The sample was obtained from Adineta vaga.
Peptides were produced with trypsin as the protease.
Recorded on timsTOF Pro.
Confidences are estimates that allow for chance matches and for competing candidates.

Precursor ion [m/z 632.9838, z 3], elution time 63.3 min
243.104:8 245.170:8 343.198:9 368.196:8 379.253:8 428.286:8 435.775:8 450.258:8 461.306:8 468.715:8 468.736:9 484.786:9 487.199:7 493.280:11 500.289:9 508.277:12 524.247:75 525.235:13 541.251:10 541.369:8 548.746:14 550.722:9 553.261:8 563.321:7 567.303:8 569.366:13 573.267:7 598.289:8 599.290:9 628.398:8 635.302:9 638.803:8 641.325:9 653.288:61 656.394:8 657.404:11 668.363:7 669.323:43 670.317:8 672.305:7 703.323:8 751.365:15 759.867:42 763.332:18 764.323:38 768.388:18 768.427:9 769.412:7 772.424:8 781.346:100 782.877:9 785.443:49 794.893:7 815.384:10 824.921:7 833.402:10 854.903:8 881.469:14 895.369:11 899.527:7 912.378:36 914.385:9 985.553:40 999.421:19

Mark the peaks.
343.20  b3
493.28  b9++
524.25  y4
541.37  a5
569.37  b5
628.40  a6
653.29  y5
656.39  b6
763.33  y6-H2O
764.32  y6-NH3
781.35  y6
785.44  b7
895.37  y7-NH3
912.38  y7
985.55  b9
999.42  y8

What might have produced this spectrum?
VKDILSELSMQEGEYR
ID confidence: 99%
Other candidates: none

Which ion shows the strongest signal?
At m/z 781.346 the ion is y6, which denotes the last 6 residues (QEGEYR), charge 1+.

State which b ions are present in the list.
b3, b5, b6, b7 and b9.

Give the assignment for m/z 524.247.
m/z 524.247 represents y4, namely the last 4 residues (GEYR), charge 1+.